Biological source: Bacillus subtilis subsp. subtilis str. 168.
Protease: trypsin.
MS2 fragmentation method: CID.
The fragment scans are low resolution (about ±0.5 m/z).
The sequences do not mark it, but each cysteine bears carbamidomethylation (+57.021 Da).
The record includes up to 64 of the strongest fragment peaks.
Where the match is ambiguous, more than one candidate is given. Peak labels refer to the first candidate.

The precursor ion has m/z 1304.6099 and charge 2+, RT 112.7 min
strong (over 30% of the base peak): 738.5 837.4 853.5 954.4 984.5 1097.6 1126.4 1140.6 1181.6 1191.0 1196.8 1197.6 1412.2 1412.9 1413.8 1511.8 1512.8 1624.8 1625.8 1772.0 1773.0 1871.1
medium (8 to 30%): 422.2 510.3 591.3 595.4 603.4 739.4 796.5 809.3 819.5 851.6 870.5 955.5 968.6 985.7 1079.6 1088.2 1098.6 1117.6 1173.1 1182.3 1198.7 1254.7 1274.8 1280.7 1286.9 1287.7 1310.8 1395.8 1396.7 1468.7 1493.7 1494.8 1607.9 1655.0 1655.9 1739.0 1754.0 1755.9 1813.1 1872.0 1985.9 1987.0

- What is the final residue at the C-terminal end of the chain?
  Arginine, symbol R.

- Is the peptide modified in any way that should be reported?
  Negative.

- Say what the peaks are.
    1412.9 y(14)
  1197.6 y(12)
  1413.8 y(14) 13C
  1772.0 y(17)
  1191.0 y(23) 2+
  1196.8 b(11)
  954.4 y(10)
  1624.8 y(16)
  1097.6 b(10)
  1773.0 y(17) 13C
  984.5 b(9)
  1511.8 y(15)
  1512.8 y(15) 13C
  837.4 b(8)
  1871.1 y(18)
  738.5 b(7)
  853.5 y(9)
  1625.8 y(16) 13C
  1140.6 y(11)
  1126.4 y(22) 2+
  1198.7 y(12) 13C
  955.5 y(10) 13C
  1872.0 y(18) 13C
  1987.0 y(19) 13C
  1655.0 b(15)
  1755.9 b(16)
  1098.6 b(10) 13C
  985.7 b(9) 13C
  1985.9 y(19)
  1655.9 b(15) 13C
  819.5 b(8)-H2O
  1310.8 b(12)
  1813.1 b(17)
  1280.7 y(13)-H2O
  1739.0 b(16)-NH3
  796.5 y(8)
  1079.6 b(10)-H2O
  1494.8 y(15)-NH3
  1468.7 b(14)
  595.4 a(6)
  1493.7 y(15)-H2O
  1607.9 y(16)-NH3

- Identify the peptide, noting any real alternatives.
  IDEHGADVFLVNTGWTGGGYGTGER, high, 99%

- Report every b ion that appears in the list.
  b7, b8, b9, b10, b11, b12, b14, b15, b16 and b17.

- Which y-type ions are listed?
  y8, y9, y10, y11, y12, y14, y15, y16, y17, y18, y19, y22 and y23.

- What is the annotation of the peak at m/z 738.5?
  m/z: 738.5 | Ion: b(7) | Description: the first 7 residues (IDEHGAD), charge 1+